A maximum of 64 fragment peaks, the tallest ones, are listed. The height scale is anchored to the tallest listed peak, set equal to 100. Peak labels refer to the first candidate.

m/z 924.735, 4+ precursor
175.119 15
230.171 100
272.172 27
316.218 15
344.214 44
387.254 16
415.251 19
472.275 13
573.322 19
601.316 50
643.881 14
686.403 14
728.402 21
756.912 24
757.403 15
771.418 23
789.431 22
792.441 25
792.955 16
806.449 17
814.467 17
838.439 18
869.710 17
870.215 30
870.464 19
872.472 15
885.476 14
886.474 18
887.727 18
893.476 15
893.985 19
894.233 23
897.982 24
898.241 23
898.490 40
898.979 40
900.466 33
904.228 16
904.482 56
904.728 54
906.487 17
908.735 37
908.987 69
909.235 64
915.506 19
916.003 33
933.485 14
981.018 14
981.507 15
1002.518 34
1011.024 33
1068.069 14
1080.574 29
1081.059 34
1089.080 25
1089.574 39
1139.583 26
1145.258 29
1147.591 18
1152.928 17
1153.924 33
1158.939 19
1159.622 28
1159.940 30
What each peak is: 230.171 is intact tag | 908.987 is precursor-CH4SO^4+i | 909.235 is precursor-CH4SO^4+2i | 601.316 is b4 | 344.214 is b1 | 898.490 is y15^2+i | 1089.574 is y19^2+i | 908.735 is precursor-CH4SO^4 | 1002.518 is y17-NH3^2 | 1011.024 is y17^2 | 900.466 is b7 | 1080.574 is y19-NH3^2 | 272.172 is y2 | 1089.080 is y19^2 | 897.982 is y15^2 | 771.418 is b6 | 789.431 is y6 | 573.322 is y4-H2O | 415.251 is b2 | 838.439 is b12^2 | 387.254 is a2 | 316.218 is a1 | 872.472 is a7 | 175.119 is y1 | 885.476 is y7-H2O | 472.275 is b3
Best match: (+229.16)-NAGEIGEM(+15.99)K(+229.16)DGVPEGTQLQAHRNPTYRPR, 90%
PTMs: a TMT 6/10/11-plex tag on the N-terminus, oxidation on M8 and a TMT 6/10/11-plex tag on K9
Calculated monoisotopic mass: 3694.9004 Da
Cleavages seen: 12 of 28
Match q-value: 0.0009

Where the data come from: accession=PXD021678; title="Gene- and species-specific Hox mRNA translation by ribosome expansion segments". The biological source of the sample is Mus musculus. Sample conditions: strain: C3H/10T1/2; material: cell lysate; extract: 4xS1m aptamer RNA pulldown, RNase A eluate. Proteins were subjected to digestion with trypsin. MS2 spectra: HCD, acquired on LTQ Orbitrap Elite.